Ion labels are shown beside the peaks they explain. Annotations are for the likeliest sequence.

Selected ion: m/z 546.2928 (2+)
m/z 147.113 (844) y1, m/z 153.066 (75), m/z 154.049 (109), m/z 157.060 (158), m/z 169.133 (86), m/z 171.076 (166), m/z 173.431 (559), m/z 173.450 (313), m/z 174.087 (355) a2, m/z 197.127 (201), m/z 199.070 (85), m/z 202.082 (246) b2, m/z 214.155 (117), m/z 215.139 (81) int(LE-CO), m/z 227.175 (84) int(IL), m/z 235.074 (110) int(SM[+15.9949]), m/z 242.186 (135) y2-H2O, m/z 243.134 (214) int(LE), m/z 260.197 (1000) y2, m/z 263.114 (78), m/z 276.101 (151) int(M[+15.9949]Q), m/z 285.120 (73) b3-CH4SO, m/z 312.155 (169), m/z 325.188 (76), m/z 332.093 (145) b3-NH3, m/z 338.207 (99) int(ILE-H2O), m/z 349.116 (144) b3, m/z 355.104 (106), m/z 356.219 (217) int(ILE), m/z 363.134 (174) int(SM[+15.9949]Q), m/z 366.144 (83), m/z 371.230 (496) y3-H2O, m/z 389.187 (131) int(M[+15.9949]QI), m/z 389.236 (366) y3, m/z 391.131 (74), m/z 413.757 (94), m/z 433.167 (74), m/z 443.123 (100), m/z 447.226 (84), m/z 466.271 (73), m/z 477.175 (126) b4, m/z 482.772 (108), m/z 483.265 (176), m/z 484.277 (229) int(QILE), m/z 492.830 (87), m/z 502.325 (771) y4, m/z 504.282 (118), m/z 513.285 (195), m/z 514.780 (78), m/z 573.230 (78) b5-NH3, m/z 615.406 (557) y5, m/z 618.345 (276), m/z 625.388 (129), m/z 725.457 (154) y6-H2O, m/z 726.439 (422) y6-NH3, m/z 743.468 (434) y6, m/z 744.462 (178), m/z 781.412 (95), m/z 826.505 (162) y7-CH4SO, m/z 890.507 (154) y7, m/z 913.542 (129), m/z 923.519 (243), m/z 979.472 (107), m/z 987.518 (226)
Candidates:
1) NSM[+15.9949]QILEIK 99%
Mods: oxidation on M3 | Chemical formula: C46H82N12O16S | Precursor error: +1.6 ppm | Taxon: Clostridioides difficile | Precursor neutral mass: 1090.571 Da | Residues the ladder does not order: N1-S2

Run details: Source organism: Clostridioides difficile 630. Conditions of this sample: strain: 630; material: cell lysate; extract: RNA-bait pull-down eluate (streptavidin beads). Protease used: trypsin. Fragmentation was carried out by HCD, with Orbitrap Fusion as the instrument.